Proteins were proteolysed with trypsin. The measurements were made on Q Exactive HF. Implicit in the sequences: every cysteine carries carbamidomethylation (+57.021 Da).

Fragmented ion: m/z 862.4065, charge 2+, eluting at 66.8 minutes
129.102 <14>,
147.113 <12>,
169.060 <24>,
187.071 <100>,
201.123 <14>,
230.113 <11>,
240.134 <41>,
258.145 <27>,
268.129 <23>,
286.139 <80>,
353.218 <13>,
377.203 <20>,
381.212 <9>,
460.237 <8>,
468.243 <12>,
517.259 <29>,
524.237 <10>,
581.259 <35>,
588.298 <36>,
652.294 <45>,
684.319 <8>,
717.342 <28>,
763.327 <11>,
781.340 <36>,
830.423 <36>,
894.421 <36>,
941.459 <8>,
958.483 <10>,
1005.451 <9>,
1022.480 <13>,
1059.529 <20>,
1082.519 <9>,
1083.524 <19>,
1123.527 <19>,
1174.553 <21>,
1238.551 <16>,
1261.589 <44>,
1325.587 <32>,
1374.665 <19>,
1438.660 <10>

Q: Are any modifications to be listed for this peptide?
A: Yes. Present: oxidation on M13.

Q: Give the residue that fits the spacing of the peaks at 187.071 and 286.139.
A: Gap 99.068: valine (V), residue mass 99.068.

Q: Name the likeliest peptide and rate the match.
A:
1. EGVLSDTQLEAGM[Oxidation]TEK (prob. 0.99)

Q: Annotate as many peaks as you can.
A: 129.10 y1-H2O, 147.11 y1, 169.06 b2-H2O, 187.07 b2, 201.12 LS internal, 230.11 TQ internal, 258.15 a3, 268.13 b3-H2O, 286.14 b3, 377.20 y3, 381.21 b4-H2O, 460.24 y4-CH4SO, 468.24 b5-H2O, 517.26 y5-CH4SO, 524.24 y4, 581.26 y5, 588.30 y6-CH4SO, 652.29 y6, 684.32 b7-H2O, 717.34 y7-CH4SO, 763.33 y7-H2O, 781.34 y7, 830.42 y8-CH4SO, 894.42 y8, 958.48 y9-CH4SO, 1005.45 y9-NH3, 1022.48 y9, 1059.53 y10-CH4SO, 1123.53 y10, 1174.55 y11-CH4SO, 1238.55 y11, 1261.59 y12-CH4SO, 1325.59 y12, 1374.67 y13-CH4SO, 1438.66 y13

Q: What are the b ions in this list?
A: b2 and b3.

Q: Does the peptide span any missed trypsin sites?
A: No site was missed.